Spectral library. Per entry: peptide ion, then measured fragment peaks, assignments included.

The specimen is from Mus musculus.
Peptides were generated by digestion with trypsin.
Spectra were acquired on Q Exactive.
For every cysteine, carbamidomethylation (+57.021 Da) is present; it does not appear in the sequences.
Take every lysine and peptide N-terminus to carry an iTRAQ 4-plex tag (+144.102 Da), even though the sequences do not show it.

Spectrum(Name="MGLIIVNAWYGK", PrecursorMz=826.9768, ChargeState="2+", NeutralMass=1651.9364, mass=np.array([110.071, 120.081, 136.075, 145.108, 159.091, 164.921, 175.119, 199.181, 227.175, 261.708, 276.150, 284.197, 285.155, 291.214, 327.202, 333.171, 348.236, 372.165, 398.240, 418.260, 446.255, 464.298, 492.296, 511.299, 531.345, 559.339, 605.382, 612.372, 672.426, 697.382, 768.416, 771.491, 882.461, 885.536, 956.572, 981.531, 1048.552, 1094.613, 1095.632, 1594.546]), abundance=np.array([9, 10, 16, 21, 17, 7, 11, 5, 6, 5, 8, 6, 7, 30, 13, 19, 63, 8, 6, 63, 100, 7, 15, 45, 17, 65, 5, 5, 20, 21, 17, 9, 17, 6, 7, 20, 7, 9, 5, 6]), ann=["", "", "imm(Y)", "tag ion", "imm(W)", "", "", "internal LI-CO", "internal LI", "", "b1", "internal GLI", "internal VNA", "y1", "internal IVN", "b2", "y2", "internal NAW", "internal IVNA", "a3", "b3", "", "", "y3", "a4", "b4", "", "", "b5", "y4", "y5", "b6", "y6", "b7", "b8", "y7", "", "y8", "", ""])
Reliability: high, 99%

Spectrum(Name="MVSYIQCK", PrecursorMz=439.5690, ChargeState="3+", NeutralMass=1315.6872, mass=np.array([101.071, 110.071, 120.081, 129.066, 136.076, 145.108, 145.114, 158.093, 159.092, 161.104, 175.119, 228.183, 248.155, 273.168, 276.149, 281.150, 291.215, 301.199, 375.218, 378.247, 385.705, 386.252, 402.246, 422.255, 434.218, 434.254, 443.273, 444.240, 451.246, 462.250, 561.293, 562.278, 579.307, 597.319, 607.304, 619.391, 625.314, 689.373, 733.363, 733.435]), abundance=np.array([9, 15, 25, 9, 48, 38, 5, 9, 6, 9, 36, 9, 7, 9, 28, 10, 100, 8, 22, 12, 6, 14, 5, 7, 7, 6, 6, 76, 63, 48, 12, 59, 21, 21, 37, 6, 15, 9, 6, 26]), ann=["imm(Q)", "", "", "", "imm(Y)", "tag ion", "", "", "", "", "", "", "a1", "", "b1", "", "y1", "", "b2", "", "", "", "", "", "y2-NH3", "a3", "", "b3-H2O", "y2", "b3", "y3-H2O", "y3-NH3", "y3", "a4", "b4-H2O", "", "b4", "", "", ""])
Reliability: high, 99%

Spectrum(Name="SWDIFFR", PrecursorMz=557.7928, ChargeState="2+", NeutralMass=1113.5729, mass=np.array([120.081, 145.108, 158.093, 159.092, 175.119, 185.092, 190.098, 204.146, 213.087, 232.141, 261.160, 267.149, 274.119, 288.203, 295.144, 302.114, 305.161, 322.187, 389.146, 415.199, 418.221, 452.229, 469.256, 474.235, 502.230, 533.248, 548.789, 565.314, 582.341, 618.338, 646.333, 674.363, 680.341, 697.368, 789.390, 793.402, 883.447, 952.469, 970.478, 1017.501]), abundance=np.array([25, 12, 9, 4, 37, 3, 6, 11, 7, 17, 3, 7, 4, 3, 4, 6, 19, 7, 23, 3, 3, 13, 10, 3, 5, 62, 3, 3, 71, 3, 23, 6, 3, 19, 3, 7, 31, 5, 100, 4]), ann=["imm(F)", "tag ion", "y1-NH3", "imm(W)", "y1", "", "", "a1", "", "b1", "internal IF", "internal FF-CO", "internal WD-CO", "", "internal FF", "internal WD", "y2-NH3", "y2", "", "internal WDI", "b2", "y3-NH3", "y3", "", "", "b3", "prec-H2O++", "y4-NH3", "y4", "a4", "b4", "", "y5-NH3", "y5", "", "b5", "y6", "", "", ""])
Reliability: high, 99%